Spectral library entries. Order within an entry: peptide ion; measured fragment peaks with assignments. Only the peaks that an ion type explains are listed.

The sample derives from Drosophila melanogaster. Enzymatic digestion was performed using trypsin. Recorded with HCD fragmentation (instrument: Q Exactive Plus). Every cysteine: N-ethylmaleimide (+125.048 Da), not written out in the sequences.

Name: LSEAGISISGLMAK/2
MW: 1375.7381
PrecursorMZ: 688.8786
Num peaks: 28
102.06 35 Imm-E
129.10 63 y1-H2O
130.09 23 y1-NH3
147.11 37 y1
173.09 10 int(EA-CO)
173.13 34 a2
183.11 29 b2-H2O
199.07 11 int(SE-H2O)
201.09 15 int(EA)
201.12 45 b2
217.08 14 int(SE)
218.15 16 y2
288.12 19 int(SEA)
312.16 46 b3-H2O
330.17 19 b3
345.14 11 int(SEAG)
349.19 14 y3
440.21 19 b5-H2O
458.23 17 b5
519.30 21 y5
606.33 36 y6
719.41 24 y7
806.44 100 y8
919.53 17 y9
976.55 83 y10
1047.59 50 y11
1176.63 12 y12
1263.66 15 y13
ID confidence: very strong, 99%

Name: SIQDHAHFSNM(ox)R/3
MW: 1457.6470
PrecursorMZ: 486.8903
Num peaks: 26
101.07 6 Imm-Q
110.07 8 Imm-H
112.09 3 Imm-R-NH3
120.08 6 Imm-F
173.13 100 a2
175.12 11 y1
201.12 11 b2
209.10 3 int(HA)
381.15 4 int(QDH)
404.18 3 y6²⁺
457.88 3 y11³⁺
459.23 5 y4-CH4SO
476.23 7 y8-CH4SO²⁺
508.23 13 y8²⁺
523.23 4 y4
533.75 4 y9-CH4SO²⁺
565.74 8 y9²⁺
597.77 13 y10-CH4SO²⁺
606.30 5 y5-CH4SO
620.77 15 y10-H2O²⁺
621.26 24 y10-NH3²⁺
629.77 17 y10²⁺
670.30 5 y5
743.36 6 y6-CH4SO
807.36 6 y6
814.39 3 y7-CH4SO
ID confidence: very strong, 99%

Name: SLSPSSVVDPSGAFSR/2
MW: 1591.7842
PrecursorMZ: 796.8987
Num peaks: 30
120.08 5 Imm-F
157.10 7 int(SP-CO)
173.13 19 a2
175.12 8 y1
185.09 11 int(SP)
201.12 23 b2
254.11 14 int(SPS-H2O)
262.15 3 y2
270.15 3 b3-H2O
272.12 9 int(SPS)
288.16 11 b3
371.19 10 int(PSSV)
409.22 4 y3
470.26 10 int(PSSVV)
537.28 3 y5
585.29 14 int(PSSVVD)
624.31 3 y6
640.33 7 b7-H2O
653.33 64 y13²⁺
687.84 8 y14-H2O²⁺
696.84 18 y14²⁺
721.36 100 y7
787.90 3 parent-H2O²⁺
836.39 47 y8
935.46 63 y9
1034.52 18 y10
1121.56 18 y11
1208.59 12 y12
1305.64 16 y13
1392.68 7 y14
ID confidence: very strong, 99%

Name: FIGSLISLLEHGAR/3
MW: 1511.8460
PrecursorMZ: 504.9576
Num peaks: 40
110.07 1 Imm-H
120.08 96 Imm-F
145.06 1 int(GS)
173.13 5 int(SL-CO)
175.12 5 y1
199.18 6 int(LI-CO)
201.12 6 int(SL)
220.62 1 y4²⁺
227.18 3 int(LI)
233.16 100 a2
240.13 36 int(IGS-H2O)
243.13 1 int(LE)
246.16 2 y2
258.14 23 int(IGS)
261.16 15 b2
296.20 3 int(SLI-H2O)
303.18 10 y3
314.21 3 int(SLI)
318.18 3 b3
341.69 3 y6²⁺
371.23 6 int(IGSL)
387.20 1 b4-H2O
398.23 4 y7²⁺
405.21 2 b4
440.23 17 y4
441.74 16 y8²⁺
489.28 1 y9-H2O²⁺
498.29 16 y9²⁺
551.27 1 y5-H2O
554.83 7 y10²⁺
569.28 22 y5
598.34 4 y11²⁺
617.85 5 y12-H2O²⁺
626.85 36 y12²⁺
682.36 29 y6
795.45 18 y7
864.47 3 y8-H2O
865.46 2 y8-NH3
882.48 70 y8
995.56 18 y9
ID confidence: very strong, 99%

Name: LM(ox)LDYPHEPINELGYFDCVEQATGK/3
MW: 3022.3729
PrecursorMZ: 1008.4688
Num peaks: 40
235.12 8 int(PH)
261.13 52 b2
305.18 22 y3
325.19 6 int(PIN)
357.18 8 int(INE)
364.16 8 int(PHE)
374.21 9 b3
376.15 8 int(M(ox)LD)
376.22 20 y4
454.23 6 int(EPIN)
487.25 7 y5-NH3
489.24 15 b4
504.28 18 y5
539.22 6 int(M(ox)LDY)
633.32 28 y6
652.30 8 b5
670.32 10 b11²⁺
726.33 6 b12-NH3²⁺
732.39 15 y7
734.84 36 b12²⁺
819.89 13 b14²⁺
951.46 7 b8-CH4SO
960.45 38 y8
1015.46 25 b8
1075.47 80 y9
1186.54 11 y20²⁺
1222.54 83 y10
1225.59 18 b10
1268.08 6 y21²⁺
1325.59 7 y22²⁺
1339.64 7 b11
1382.14 14 y23²⁺
1385.61 32 y11
1442.63 100 y12
1468.68 20 b12
1555.71 18 y13
1581.77 11 b13
1638.78 15 b14
1801.85 6 b15
2008.93 10 y17
ID confidence: very strong, 99%